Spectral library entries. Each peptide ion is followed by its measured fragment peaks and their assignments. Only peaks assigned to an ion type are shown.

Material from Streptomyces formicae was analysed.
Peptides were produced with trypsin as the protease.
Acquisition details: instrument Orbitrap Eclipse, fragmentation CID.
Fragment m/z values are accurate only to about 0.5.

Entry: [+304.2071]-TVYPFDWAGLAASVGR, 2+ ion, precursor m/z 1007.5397
[406.21]=153 b1
[477.27]=35 a2
[487.30]=60 b2-H2O
[489.20]=35 y5
[505.35]=242 b2
[560.22]=53 y6
[640.39]=115 a3
[650.30]=33 b3-H2O
[668.40]=552 b3
[673.40]=34 y7
[730.44]=106 y8
[801.51]=54 y9
[912.50]=51 b5
[969.57]=35 y10-H2O
[987.55]=886 y10
[988.52]=190 y10 M+1
[998.49]=41 parent-H2O++
[1027.52]=438 b6
[1102.49]=68 y11
[1103.52]=29 y11 M+1
[1213.69]=47 b7
[1249.65]=53 y12
[1284.56]=52 b8
[1285.59]=29 b8 M+1
[1341.72]=68 b9
[1346.66]=1000 y13
[1454.67]=69 b10
[1509.77]=520 y14
[1510.78]=135 y14 M+1
[1525.75]=74 b11
[1596.78]=40 b12
[1608.73]=213 y15
[1609.67]=103 y15 M+1
Conf.: 99%

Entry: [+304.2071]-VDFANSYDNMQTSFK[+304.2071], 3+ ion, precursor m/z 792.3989
[404.24]=82 b1
[451.26]=939 y1
[452.25]=117 y1 M+1
[457.72]=58 y5++
[469.72]=49 b6++
[542.24]=49 b7-H2O++
[571.29]=94 y7-H2O++
[598.38]=945 y2
[599.33]=149 y2 M+1
[665.84]=168 b9++
[666.40]=100 b3
[685.41]=685 y3
[686.34]=108 y3 M+1
[731.30]=1000 b10++
[737.45]=117 b4
[768.45]=55 y4-H2O
[836.78]=116 b12-H2O++
[845.90]=949 b12++
[851.41]=145 b5
[880.38]=819 b13-H2O++
[889.40]=79 b13++
[896.56]=101 y5-H2O
[914.54]=314 y5
[938.52]=79 b6
[953.88]=692 b14-H2O++
[1101.55]=137 b7
[1102.50]=48 b7 M+1
[1216.53]=134 b8
[1330.53]=72 b9
[1461.65]=166 b10
[1462.65]=88 b10 M+1
Conf.: 99%